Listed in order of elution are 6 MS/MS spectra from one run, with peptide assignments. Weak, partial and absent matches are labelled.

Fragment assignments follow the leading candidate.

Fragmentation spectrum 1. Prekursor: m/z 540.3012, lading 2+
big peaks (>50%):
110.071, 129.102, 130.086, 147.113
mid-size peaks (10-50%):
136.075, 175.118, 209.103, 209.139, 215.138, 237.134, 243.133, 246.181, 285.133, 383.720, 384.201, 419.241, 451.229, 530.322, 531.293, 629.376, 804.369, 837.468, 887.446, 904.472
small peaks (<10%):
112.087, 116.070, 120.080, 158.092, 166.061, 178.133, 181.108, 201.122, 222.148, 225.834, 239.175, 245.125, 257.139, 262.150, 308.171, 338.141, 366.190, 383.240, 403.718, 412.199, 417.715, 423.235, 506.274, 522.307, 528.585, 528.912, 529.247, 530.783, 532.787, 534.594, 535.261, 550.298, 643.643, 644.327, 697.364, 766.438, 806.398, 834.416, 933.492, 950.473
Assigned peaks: y(1) +K at 147.113, y(2) +V at 246.181, y(3) +H at 383.240, y(5) +VF at 629.376, y(6) +H at 766.438, y(6)(2+) at 383.720, y(7) +A at 837.468, y(7)(2+) at 419.241, b(2) +LE at 243.133, b(4) +AH at 451.229, b(5) +V at 550.298, b(6) +F at 697.364, b(7) +H at 834.416, b(7)(2+) at 417.715, b(8) +V at 933.492, y(1)-H2O at 129.102, y(1)-NH3 at 130.086, a(2) at 215.138, a(4) at 423.235, p-H2O(2+) at 531.293, internal AH-CO at 181.108, internal AH at 209.103, internal HV-CO at 209.139, internal HV at 237.134, internal FH-CO at 257.139, internal FH at 285.133, internal AHV at 308.171, internal HVF at 384.201, imm. H at 110.071, imm. F at 120.080
Likeliest peptide: LEAHVFHVK
Match confidence: 0.99
Molecular formula: C51H78N14O12 | Explained intensity: 66% | Backbone bonds with an ion: 7 of 8 | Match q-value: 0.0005 | Observed mass: 1078.588 Da

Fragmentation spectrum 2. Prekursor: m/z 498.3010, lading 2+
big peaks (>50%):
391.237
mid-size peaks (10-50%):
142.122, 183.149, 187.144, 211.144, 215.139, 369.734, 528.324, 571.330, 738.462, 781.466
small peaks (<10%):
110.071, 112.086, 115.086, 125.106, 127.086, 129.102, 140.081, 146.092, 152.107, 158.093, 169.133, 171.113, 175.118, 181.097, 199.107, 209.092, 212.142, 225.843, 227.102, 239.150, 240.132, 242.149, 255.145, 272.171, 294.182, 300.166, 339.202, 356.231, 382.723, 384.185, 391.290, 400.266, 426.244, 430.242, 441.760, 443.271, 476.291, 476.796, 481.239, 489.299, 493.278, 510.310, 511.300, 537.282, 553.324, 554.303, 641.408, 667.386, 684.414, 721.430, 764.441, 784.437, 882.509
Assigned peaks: y(1) +R at 175.118, y(2) +P at 272.171, y(3) +K[Carbamyl] at 443.271, y(4) +Q at 571.330, y(5) +I at 684.414, y(6) +P at 781.466, y(6)(2+) at 391.237, y(7) +T at 882.509, y(7)(2+) at 441.760, b(2) +IT at 215.139, y(1)-NH3 at 158.093, y(2)-NH3 at 255.145, y(3)-NH3 at 426.244, y(4)-NH3 at 554.303, y(5)-NH3 at 667.386, y(6)-NH3 at 764.441, y(6)-NH3(2+) at 382.723, b(3)-H2O at 294.182, a(2) at 187.144, p-H2O(2+) at 489.299, internal TP-CO at 171.113, internal TP-H2O at 181.097, internal PI-CO at 183.149, internal TP at 199.107, internal PI at 211.144, internal IQ at 242.149, internal QK[Carbamyl] at 300.166, internal PIQ at 339.202, imm. R-NH3 at 112.086
Likeliest peptide: ITPIQK[Carbamyl]PR
Match confidence: 0.90
Molecular formula: C44H78N14O12 | Explained intensity: 75% | Backbone bonds with an ion: 7 of 7 | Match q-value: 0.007 | Observed mass: 994.587 Da

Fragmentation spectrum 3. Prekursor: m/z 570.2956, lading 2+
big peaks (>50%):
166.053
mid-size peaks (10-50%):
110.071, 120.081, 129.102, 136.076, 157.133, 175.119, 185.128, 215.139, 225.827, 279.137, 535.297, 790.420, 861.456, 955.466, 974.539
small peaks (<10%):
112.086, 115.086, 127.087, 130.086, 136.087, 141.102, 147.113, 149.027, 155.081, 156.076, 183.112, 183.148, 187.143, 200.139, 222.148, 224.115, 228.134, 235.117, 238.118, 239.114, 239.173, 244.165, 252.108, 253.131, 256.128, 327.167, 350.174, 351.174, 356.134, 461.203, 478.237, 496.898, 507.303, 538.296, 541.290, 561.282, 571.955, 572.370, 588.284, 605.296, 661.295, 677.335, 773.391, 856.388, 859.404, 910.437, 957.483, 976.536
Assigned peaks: y(1) +M[Oxidation] at 166.053, y(2) +L at 279.137, y(3) +A at 350.174, y(6) +PSA at 605.296, y(9) +VNH at 955.466, y(9)(2+) at 478.237, b(2) +AI at 185.128, b(5) +VNH at 535.297, b(8) +PSA at 790.420, b(9) +A at 861.456, b(10) +L at 974.539, y(2)-CH4SO at 215.139, b(8)-NH3 at 773.391, a(2) at 157.133, a(5) at 507.303, p-CH4SO(2+) at 538.296, internal NH-CO at 224.115, internal HP at 235.117, internal PSA-H2O at 238.118, internal NH at 252.108, internal PSA at 256.128, internal PSAA at 327.167, internal VNH at 351.174, imm. H at 110.071
Likeliest peptide: AIVNHPSAALM[Oxidation]
Match confidence: 0.99
Molecular formula: C49H82N14O15S | Explained intensity: 63% | Backbone bonds with an ion: 5 of 10 | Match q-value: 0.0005 | Observed mass: 1138.577 Da

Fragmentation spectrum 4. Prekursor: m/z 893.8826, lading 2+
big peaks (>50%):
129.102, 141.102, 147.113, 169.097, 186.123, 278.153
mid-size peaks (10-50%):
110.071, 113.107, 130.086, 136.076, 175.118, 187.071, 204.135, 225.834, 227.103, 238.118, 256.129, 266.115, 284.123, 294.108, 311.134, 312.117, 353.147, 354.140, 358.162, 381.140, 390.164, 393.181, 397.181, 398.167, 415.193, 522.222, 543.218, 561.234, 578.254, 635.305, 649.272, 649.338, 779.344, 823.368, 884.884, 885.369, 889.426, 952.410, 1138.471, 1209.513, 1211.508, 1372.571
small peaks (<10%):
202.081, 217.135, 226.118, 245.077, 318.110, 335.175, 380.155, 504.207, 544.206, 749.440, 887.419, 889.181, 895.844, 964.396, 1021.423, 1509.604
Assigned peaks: y(1) +K at 147.113, y(2) +M at 278.153, y(3) +D at 393.181, y(4) +E at 522.222, y(5) +I at 635.305, y(7) +GM at 823.368, y(8) +E at 952.410, y(10) +GE at 1138.471, y(11) +A at 1209.513, y(12) +Y at 1372.571, y(13)(2+) +K[Carbamidomethyl] at 779.344, b(3) +NDK[Carbamidomethyl] at 415.193, b(4) +Y at 578.254, b(8) at 964.396, b(9) +G at 1021.423, b(13) at 1509.604, y(1)-H2O at 129.102, y(1)-NH3 at 130.086, y(4)-H2O at 504.207, b(3)-H2O at 397.181, b(3)-NH3 at 398.167, b(4)-NH3 at 561.234, a(2) at 202.081, p-H2O(2+) at 884.884, p-NH3(2+) at 885.369, internal GE at 187.071, internal ED at 245.077, internal EGM at 318.110, internal IED at 358.162, imm. Y at 136.076
Likeliest peptide: NDK[Carbamidomethyl]YAGEEGMIEDMK
Match confidence: 0.70
Observed mass: 1785.751 Da

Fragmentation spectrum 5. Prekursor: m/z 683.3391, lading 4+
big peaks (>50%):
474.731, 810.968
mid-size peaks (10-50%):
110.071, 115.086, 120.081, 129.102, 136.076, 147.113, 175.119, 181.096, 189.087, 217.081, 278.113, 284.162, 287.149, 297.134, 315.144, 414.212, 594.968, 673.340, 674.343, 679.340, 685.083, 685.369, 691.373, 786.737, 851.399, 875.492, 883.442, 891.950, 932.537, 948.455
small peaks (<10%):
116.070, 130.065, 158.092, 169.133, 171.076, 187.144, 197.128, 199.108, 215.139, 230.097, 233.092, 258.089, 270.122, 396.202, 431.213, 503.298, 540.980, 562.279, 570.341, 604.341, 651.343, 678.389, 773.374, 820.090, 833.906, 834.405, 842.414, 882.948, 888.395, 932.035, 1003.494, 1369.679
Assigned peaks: y(1) +R at 175.119, y(4) +TIN at 503.298, y(5) +T at 604.341, y(6) +S at 691.373, y(7) +C[Carbamidomethyl] at 851.399, y(8) +P at 948.455, y(8)(2+) at 474.731, b(2) +QW at 315.144, b(3) +V at 414.212, b(15)(2+) at 842.414, b(16)(2+) +V at 891.950, b(16)(3+) at 594.968, y(1)-NH3 at 158.092, y(6)-NH3 at 674.343, b(2)-H2O at 297.134, b(3)-H2O at 396.202, b(15)-NH3(2+) at 833.906, b(16)-H2O(2+) at 882.948, b(16)-NH3(2+) at 883.442, a(2) at 287.149, internal VP-CO at 169.133, internal ST-H2O at 171.076, internal PT-H2O at 181.096, internal TL-CO at 187.144, internal ST at 189.087, internal VP at 197.128, internal PT at 199.108, internal TL at 215.139, internal PC[Carbamidomethyl]-CO at 230.097, internal PC[Carbamidomethyl] at 258.089, imm. H at 110.071, b(15)-NH3(2+) M+1 at 834.405
Likeliest peptide: QWVPTLPNSSHHLDAVPC[Carbamidomethyl]STTINR
Match confidence: 0.90
Molecular formula: C118H184N36O37S | Explained intensity: 53% | Backbone bonds with an ion: 9 of 23 | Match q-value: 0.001 | Observed mass: 2729.327 Da

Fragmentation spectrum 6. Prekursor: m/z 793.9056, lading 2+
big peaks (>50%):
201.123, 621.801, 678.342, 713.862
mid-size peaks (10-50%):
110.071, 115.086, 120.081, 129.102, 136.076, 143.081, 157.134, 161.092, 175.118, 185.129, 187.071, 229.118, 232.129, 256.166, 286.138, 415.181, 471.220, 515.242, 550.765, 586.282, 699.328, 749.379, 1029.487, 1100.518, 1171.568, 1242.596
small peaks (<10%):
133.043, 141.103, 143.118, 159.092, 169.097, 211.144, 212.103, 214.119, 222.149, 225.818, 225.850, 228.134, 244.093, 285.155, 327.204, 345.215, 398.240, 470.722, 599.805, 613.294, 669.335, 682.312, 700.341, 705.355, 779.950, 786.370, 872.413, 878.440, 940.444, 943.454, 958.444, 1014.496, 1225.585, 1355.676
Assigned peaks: y(2) +AA at 161.092, y(3) +A at 232.129, y(4) +L at 345.215, b(2) +DI at 229.118, b(3) +G at 286.138, b(4) +E at 415.181, b(7) +GNL at 699.328, b(8) +S at 786.370, b(10) +TA at 958.444, b(11) +A at 1029.487, b(12) +A at 1100.518, b(13) +A at 1171.568, b(14) +A at 1242.596, b(15) +L at 1355.676, y(2)-H2O at 143.081, y(3)-H2O at 214.119, y(4)-H2O at 327.204, b(7)-NH3 at 682.312, b(10)-H2O at 940.444, b(14)-NH3 at 1225.585, a(2) at 201.123, internal GEG at 244.093, internal AAL at 256.166, internal GNL at 285.155
Likeliest peptide: DIGEGNLSTAAAAALAAA
Match confidence: 0.99
Molecular formula: C66H111N19O26 | Explained intensity: 38% | Backbone bonds with an ion: 12 of 17 | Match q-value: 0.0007 | Observed mass: 1585.797 Da

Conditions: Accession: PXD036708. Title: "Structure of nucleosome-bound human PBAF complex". The analysed material came from Homo sapiens. Recorded for this sample: strain: Expi293F; material: purified recombinant PBAF complex bound to acetylated nucleosome; treatment: DSS cross-linking with ADP-BeF3. The protein sample was treated with trypsin for digestion. MS/MS on Q Exactive, fragmentation by HCD.